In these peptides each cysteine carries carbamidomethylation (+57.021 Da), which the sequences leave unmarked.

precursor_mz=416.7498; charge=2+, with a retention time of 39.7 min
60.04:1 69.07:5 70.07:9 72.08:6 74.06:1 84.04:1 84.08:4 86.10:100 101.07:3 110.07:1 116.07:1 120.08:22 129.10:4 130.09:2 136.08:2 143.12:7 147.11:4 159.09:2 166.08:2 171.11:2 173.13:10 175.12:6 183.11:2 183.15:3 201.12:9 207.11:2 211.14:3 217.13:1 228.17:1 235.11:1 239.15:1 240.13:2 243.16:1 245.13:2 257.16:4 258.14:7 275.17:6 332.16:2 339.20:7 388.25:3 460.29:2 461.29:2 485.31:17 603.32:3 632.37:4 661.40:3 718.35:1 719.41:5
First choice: ISFPLQK (prob. 99%)
Monoisotopic mass: 831.4854 Da | Precursor error: -0.5 ppm | Intensity explained: 83% | Bonds covered: 6 of 6 | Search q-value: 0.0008 | Protein: Ribosomal protein S10 (rps10, F1DGN3) | Position in protein: 104-110 | Order not fixed by the main ion series: none
Fragment matches: 86.10 -> immonium L/I; 120.08 -> immonium F; 485.31 -> y4; 173.13 -> a2; 201.12 -> b2; 70.07 -> immonium P; 339.20 -> internal PLQ; 258.14 -> y2-NH3; 275.17 -> y2; 719.41 -> y6; 129.10 -> y1-H2O; 257.16 -> y2-H2O; 147.11 -> y1; 632.37 -> y5; 84.08 -> immonium K-NH3; 211.14 -> internal PL; 101.07 -> immonium Q; 183.15 -> internal PL-CO; 388.25 -> y3; 207.11 -> internal SF-CO; 183.11 -> b2-H2O; 332.16 -> internal SFP; 130.09 -> y1-NH3; 245.13 -> internal FP; 84.04 -> immonium Q-NH3; 243.16 -> y4++; 217.13 -> internal FP-CO; 60.04 -> immonium S; 235.11 -> internal SF

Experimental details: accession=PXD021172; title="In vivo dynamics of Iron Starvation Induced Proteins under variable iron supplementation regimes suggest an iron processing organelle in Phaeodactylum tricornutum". The sample was sourced from Phaeodactylum tricornutum. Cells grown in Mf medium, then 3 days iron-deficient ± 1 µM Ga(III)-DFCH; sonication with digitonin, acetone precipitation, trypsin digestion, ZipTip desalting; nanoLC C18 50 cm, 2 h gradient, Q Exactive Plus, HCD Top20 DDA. Sample conditions: material: cells. Protease: trypsin. Note that the instrument was Q Exactive Plus.